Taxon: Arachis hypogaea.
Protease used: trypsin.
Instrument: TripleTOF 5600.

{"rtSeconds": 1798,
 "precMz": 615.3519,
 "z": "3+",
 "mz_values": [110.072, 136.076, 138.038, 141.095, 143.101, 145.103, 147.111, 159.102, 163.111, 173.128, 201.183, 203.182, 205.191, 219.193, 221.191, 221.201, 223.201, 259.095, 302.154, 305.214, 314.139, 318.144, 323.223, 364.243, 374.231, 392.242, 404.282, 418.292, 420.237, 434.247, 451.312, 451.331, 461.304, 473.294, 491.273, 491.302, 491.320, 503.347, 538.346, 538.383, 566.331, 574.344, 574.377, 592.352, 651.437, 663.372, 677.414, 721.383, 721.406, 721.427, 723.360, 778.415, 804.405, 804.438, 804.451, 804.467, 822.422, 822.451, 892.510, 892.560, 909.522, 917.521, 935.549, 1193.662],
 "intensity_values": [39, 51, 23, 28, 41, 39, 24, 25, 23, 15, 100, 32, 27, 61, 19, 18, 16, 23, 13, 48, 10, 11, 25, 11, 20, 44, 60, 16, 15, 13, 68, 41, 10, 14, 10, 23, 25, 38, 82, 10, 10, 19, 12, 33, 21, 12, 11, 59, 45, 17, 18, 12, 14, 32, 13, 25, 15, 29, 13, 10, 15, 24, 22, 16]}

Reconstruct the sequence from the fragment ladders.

Given a precursor m/z of 615.3519 and a charge of 3+, the neutral mass equals 1843.034 Da.

With water plus a proton (19.018) as the starting point, the y ladder from the C-terminus reads:
y1 451.312: +432.294 = K(+304.21)
y2 538.346: +87.034 = S
y3 651.437: +113.091 = L/I
y5 909.522: +258.085 = tentatively E + E
The whole peptide (MH+) lies 934.52 above the last y ion, matching a gap of unknown composition

b ions: N-terminus first, starting mass one proton (1.007):
b1 392.242: +391.235 = S with the terminal +304.21
b2 491.320: +99.078 = V
b3 592.352: +101.032 = T
b4 721.406: +129.054 = E
b5 822.451: +101.045 = T
b6 935.549: +113.098 = L/I

These singly charged ions give only part of the sequence: (itraq8)-SVTETL[gap 258.085]LSK(itraq8). L = Leu or Ile.

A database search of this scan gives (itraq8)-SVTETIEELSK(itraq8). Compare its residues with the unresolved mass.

258.085 Da is EE, whose residues add up to 258.085.
The whole peptide comes to 1843.040 Da, against 1843.034 measured.

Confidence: 0.99
Identified fragments: y1 at 451.312; y2 at 538.346; y3 at 651.437; y5 at 909.522; b1 at 392.242; b2 at 491.320; b3 at 592.352; b4 at 721.406; b5 at 822.451; b6 at 935.549; y5-NH3 at 892.510; b2-H2O at 473.294; b3-H2O at 574.344; b5-H2O at 804.438; b6-H2O at 917.521; a1 at 364.243; tag ion at 305.214